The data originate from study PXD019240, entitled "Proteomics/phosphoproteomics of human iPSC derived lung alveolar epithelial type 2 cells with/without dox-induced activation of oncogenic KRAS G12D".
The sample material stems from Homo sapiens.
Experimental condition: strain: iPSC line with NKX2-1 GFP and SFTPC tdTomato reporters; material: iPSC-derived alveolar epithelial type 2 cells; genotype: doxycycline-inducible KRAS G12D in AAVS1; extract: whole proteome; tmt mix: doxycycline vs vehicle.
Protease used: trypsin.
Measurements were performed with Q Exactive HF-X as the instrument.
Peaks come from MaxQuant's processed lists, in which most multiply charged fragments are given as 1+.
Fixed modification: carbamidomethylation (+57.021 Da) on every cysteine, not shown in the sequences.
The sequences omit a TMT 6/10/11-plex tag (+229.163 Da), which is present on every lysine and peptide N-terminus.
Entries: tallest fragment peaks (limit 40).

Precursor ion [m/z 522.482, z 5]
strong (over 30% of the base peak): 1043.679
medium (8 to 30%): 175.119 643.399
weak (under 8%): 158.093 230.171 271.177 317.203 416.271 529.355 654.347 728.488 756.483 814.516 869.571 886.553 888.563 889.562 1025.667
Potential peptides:
  QATVGDINTERPGMLDFTGK, probability 60%
Measured neutral mass: 2607.374 Da
Fragment matches:
- cleaved tag, 230.171
- y2-NH3, 416.271